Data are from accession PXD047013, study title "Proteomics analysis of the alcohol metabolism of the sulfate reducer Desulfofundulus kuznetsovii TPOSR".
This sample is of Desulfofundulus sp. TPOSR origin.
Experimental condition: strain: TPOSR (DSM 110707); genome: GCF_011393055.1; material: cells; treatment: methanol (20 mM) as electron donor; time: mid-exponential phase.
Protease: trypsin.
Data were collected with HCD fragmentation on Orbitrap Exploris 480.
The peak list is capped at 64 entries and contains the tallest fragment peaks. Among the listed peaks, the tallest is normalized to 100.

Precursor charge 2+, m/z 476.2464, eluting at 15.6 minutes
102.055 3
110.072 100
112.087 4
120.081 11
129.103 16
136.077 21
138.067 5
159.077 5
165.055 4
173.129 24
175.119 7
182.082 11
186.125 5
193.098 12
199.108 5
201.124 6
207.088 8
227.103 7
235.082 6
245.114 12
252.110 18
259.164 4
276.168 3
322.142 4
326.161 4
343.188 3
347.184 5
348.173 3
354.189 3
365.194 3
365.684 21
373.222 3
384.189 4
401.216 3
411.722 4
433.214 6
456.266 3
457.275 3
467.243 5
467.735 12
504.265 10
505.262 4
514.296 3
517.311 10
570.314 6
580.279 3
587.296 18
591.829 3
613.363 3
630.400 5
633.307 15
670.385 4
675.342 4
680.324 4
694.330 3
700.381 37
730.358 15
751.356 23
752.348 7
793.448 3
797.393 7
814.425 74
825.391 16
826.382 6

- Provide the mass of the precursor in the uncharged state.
  950.478 Da = 2 × (m/z − 1.00728).

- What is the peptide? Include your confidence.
  #1 HNLWRPE, almost certain

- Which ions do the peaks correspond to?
  110.072	immonium H
814.425	y6
700.381	y5
252.110	b2
587.296	y4
467.735	precursor-NH3++
245.114	y2
227.103	y2-H2O
797.393	y6-NH3
570.314	internal NLWR
235.082	b2-NH3
347.184	b3-H2O
467.243	precursor-H2O++
112.087	immonium R-NH3
384.189	y3-NH3
343.188	internal WR
102.055	immonium E
401.216	y3
354.189	b5++
365.194	b3

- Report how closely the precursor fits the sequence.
  The calculated m/z comes out at 476.2434, for an error of +6.3 ppm.

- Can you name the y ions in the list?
  y2, y3, y4, y5 and y6.